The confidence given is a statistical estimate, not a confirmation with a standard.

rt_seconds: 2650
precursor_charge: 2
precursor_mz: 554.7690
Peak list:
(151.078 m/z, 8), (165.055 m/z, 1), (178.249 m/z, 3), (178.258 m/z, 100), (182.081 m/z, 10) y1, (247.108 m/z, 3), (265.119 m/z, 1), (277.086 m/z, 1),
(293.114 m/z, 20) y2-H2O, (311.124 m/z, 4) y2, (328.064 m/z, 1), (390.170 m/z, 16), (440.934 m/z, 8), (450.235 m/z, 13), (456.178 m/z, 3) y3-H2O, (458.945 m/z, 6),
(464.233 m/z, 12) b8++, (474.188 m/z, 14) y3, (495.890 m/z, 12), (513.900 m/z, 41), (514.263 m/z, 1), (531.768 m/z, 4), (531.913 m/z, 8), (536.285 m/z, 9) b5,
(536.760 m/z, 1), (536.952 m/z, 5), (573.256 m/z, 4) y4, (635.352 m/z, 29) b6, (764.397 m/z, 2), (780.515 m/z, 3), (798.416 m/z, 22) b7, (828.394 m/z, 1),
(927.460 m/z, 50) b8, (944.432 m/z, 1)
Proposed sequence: LEHGVVYEY - firm
Modified residues: none | Elemental formula: C52H73N11O16 | Monoisotopic mass: 1107.5237 Da | Precursor mass error: -0.2 ppm | Explained intensity: 42% | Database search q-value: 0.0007 | Protein match: Phosphatidylinositol 3,4,5-trisphosphate-dependent Rac exchanger 1 protein (PREX1, Q8TCU6) | Organism: Homo sapiens | Stretches of unproven order: L1-V5

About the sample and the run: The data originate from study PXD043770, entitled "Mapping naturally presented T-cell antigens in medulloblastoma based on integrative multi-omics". In terms of species, the sample is from Homo sapiens. Recorded for this sample: material: brain tumor tissue; clinical group: medulloblastoma; extract: HLA class I immunoprecipitation (W6/32). Proteolytic digestion was not part of the sample preparation. Instrument used: Orbitrap Fusion Lumos. Fragmentation used: CID.